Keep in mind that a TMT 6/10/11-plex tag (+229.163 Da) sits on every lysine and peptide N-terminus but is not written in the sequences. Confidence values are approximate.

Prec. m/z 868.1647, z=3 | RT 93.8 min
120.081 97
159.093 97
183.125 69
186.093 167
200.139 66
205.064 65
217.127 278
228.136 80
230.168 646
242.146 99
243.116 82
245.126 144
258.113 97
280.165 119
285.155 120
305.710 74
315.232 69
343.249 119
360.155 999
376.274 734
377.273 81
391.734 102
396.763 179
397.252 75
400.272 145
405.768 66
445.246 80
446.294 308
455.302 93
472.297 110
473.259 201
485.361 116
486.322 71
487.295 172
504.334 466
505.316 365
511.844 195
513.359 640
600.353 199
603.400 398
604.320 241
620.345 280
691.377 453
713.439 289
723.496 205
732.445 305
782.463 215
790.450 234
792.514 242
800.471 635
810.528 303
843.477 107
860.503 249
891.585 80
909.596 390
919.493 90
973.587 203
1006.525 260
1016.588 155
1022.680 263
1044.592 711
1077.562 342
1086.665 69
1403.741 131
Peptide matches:
1) IEQLSPFPFDLLLQEVQK (confidence 99%)
Mods: only the fixed ones
Molecular formula: C117[13C]8H198N24[15N]2O33
Precursor mass error: -3.9 ppm
Cleavages seen: 13 of 17
Protein: 2-oxoglutarate dehydrogenase complex component E1 (OGDH, F6WSE2)
Residues: 959-976
Measured neutral mass: 2601.472 Da
Fragment annotation:
mz,ion
120.081,immonium F
230.168,cleaved tag
360.155,int. PFD
376.274,y1
377.273,y1+i
445.246,int. LSPF
472.297,b2
486.322,y2-H2O
487.295,y6²⁺
504.334,y2
600.353,b3
603.400,y3
713.439,b4
732.445,y4
782.463,b5-H2O
800.471,b5
843.477,y5-NH3
860.503,y5
973.587,y6
1016.588,a7
1044.592,b7
1086.665,y7
1403.741,b10

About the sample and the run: The analysed material came from Equus caballus. The sample: strain: Warmblood; material: gluteus medius muscle; mixed groups: myofibrillar myopathy and control horses in one TMT10 set; extract: RIPA buffer protein extract, tryptic peptides. Cleaved with trypsin. Instrument | Q Exactive HF.